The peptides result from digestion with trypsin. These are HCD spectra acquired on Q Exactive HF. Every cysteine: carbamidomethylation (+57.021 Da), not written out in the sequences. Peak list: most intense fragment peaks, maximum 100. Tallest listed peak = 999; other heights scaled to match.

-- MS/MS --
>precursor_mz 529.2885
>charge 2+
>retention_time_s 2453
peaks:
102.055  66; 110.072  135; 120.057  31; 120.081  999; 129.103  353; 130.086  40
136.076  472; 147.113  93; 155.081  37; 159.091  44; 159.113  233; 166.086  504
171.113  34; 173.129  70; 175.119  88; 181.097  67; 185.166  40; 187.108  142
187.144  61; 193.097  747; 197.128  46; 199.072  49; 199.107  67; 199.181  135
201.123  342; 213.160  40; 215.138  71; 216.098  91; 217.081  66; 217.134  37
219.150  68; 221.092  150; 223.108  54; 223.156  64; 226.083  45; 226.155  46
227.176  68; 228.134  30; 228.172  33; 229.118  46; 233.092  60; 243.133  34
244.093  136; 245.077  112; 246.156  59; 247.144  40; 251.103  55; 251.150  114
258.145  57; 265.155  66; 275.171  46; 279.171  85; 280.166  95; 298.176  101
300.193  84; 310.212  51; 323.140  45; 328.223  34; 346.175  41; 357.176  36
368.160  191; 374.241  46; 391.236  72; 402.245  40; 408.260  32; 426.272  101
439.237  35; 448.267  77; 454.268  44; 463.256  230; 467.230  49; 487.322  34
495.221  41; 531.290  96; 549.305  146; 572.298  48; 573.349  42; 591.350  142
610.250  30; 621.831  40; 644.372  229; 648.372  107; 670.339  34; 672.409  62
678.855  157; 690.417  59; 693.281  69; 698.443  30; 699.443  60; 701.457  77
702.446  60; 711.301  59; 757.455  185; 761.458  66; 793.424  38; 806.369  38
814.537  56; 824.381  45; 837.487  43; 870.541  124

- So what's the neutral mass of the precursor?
  1056.562 Da, where the mass equals 2 times (m/z − 1.00728).

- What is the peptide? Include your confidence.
  GYFVKPTVF
Conf.: confident

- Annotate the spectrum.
  Imm-F 120.081
Imm-Y 136.076
y_1 166.086
a_2 193.097
b_2 221.092
y_2-H2O 247.144
y_2 265.155
int. PTV-H2O 280.166
int. PTV 298.176
b_3 368.160
int. VKPT 426.272
a_4 439.237
y_4 463.256
b_4 467.230
y_5 591.350
y_6-H2O 672.409
y_6 690.417
b_7 793.424
y_7 837.487

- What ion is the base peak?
  The signal at m/z 120.081 is annotated Imm-F: the immonium ion of phenylalanine.

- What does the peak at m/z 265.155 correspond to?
  The ion y_2 accounts for m/z 265.155: the last 2 residues (VF), charge 1+.

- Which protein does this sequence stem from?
  Aldehyde dehydrogenase 5, mitochondrial (ALD5, P40047), residues 398 to 406.

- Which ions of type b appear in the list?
  b2, b3, b4 and b7.